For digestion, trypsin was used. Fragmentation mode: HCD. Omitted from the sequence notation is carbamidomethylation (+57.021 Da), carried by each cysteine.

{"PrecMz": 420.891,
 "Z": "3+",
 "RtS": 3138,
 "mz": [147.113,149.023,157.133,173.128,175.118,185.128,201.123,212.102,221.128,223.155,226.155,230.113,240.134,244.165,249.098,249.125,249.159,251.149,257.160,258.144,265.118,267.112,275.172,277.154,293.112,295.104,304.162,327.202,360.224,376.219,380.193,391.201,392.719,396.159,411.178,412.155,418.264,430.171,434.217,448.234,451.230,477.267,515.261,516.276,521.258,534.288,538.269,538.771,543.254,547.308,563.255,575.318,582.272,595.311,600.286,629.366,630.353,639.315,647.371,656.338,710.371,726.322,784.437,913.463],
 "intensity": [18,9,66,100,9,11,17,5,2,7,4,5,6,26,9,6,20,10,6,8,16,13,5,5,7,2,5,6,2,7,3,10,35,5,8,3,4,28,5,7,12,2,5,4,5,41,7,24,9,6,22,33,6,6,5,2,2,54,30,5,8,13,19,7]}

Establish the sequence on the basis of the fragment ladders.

For precursor m/z 420.891 and charge 3+: neutral mass 1259.651 Da.

For the y series, read from the C-terminus and start from water plus a proton (19.018):
y1 147.113: +128.095 = K
y2 275.172: +128.059 = Q
y3 376.219: +101.047 = T
y4 477.267: +101.048 = T
y5 534.288: +57.021 = G
y6 647.371: +113.083 = L/I
y7 784.437: +137.066 = H
Delta (MH+ - last y): 476.22 = a stretch of undetermined residues

Putting the steps together: <gap 476.22>HLGTTQK. This is not a full sequence. L stands for leucine or isoleucine, which have the same mass.

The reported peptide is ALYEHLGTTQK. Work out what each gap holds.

ALYE accounts for the 476.22 gap (calc. 476.227).
The peptide's calculated mass is 1259.651 Da.

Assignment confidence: 99%
Labelled peaks:
- a2, 157.133
- y5, 534.288
- y7(2+), 392.719
- y6, 647.371
- int YEH, 430.171
- y9(2+), 538.771
- y7, 784.437
- y1, 147.113
- b2, 185.128
- int LYEH, 543.254
- y2-17, 258.144
- y8-18(2+), 448.234
- y3, 376.219
- y10(2+), 595.311
- y2-18, 257.160
- y2, 275.172
- b8-18(2+), 434.217
- y5-18, 516.276
- int EHL, 380.193
- y4, 477.267
- y6-18, 629.366